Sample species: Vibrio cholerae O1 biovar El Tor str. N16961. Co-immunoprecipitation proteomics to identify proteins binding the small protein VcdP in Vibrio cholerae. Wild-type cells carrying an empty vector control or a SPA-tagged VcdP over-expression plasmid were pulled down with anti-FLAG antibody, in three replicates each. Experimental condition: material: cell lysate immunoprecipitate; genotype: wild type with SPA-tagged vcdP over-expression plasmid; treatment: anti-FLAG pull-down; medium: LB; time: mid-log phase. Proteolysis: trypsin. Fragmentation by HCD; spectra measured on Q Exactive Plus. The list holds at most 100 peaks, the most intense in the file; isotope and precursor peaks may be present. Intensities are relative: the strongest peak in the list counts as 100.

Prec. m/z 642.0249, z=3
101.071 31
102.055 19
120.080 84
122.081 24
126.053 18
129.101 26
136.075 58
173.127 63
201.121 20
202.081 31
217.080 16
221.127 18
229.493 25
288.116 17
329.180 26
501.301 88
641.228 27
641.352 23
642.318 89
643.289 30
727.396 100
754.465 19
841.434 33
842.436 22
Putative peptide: SLQLLMQVAVNPEPVSAK (90%)
PTMs: none
Chemical formula: C85H146N22O26S
Calculated monoisotopic mass: 1923.0499 Da
Intensity explained: 47%
Measured neutral mass: 1923.053 Da
Order not fixed by the main ion series: S1-L2, L4-V10, P12-E13, P14-K18
Marked peaks:
501.301,y5
727.396,y7
841.434,y8
201.121,b2
329.180,b3
129.101,y1-H2O
173.127,a2
101.071,imm(Q)
102.055,imm(E)
842.436,y8 13C